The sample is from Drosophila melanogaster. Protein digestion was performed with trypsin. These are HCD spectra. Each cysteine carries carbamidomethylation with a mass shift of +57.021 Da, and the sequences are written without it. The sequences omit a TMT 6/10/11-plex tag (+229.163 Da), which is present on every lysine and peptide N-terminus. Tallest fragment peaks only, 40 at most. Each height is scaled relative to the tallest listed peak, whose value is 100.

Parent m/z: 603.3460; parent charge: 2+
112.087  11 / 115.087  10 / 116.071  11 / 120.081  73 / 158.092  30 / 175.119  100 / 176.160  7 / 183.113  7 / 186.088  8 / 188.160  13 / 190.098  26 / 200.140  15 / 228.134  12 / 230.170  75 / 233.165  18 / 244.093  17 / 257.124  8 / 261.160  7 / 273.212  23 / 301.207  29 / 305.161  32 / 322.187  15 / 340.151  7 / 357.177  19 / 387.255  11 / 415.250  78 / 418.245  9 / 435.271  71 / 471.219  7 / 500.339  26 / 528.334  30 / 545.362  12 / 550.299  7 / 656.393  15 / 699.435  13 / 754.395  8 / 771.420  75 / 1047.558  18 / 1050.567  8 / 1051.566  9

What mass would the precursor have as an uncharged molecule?
1204.677 Da, which is the difference m/z − 1.00728 multiplied by 2.

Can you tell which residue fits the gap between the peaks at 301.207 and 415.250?
Spacing 114.043 -> asparagine (N), residue mass 114.043.

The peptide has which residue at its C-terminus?
R, that is, arginine.

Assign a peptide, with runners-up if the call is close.
- ANLQDLFR (prob. 0.99)

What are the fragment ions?
imm(R-NH3) = 112.087; imm(F) = 120.081; y1-NH3 = 158.092; y1 = 175.119; int. NL-CO = 200.140; int. NL = 228.134; tag ion = 230.170; int. LF-CO = 233.165; int. QD = 244.093; int. LF = 261.160; a1 = 273.212; b1 = 301.207; y2-NH3 = 305.161; y2 = 322.187; int. LQD = 357.177; a2 = 387.255; b2 = 415.250; y3-NH3 = 418.245; y3 = 435.271; int. NLQD = 471.219; a3 = 500.339; b3 = 528.334; y4 = 550.299; b4 = 656.393; b5-NH3 = 754.395; b5 = 771.420

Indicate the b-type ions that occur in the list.
b1, b2, b3, b4 and b5.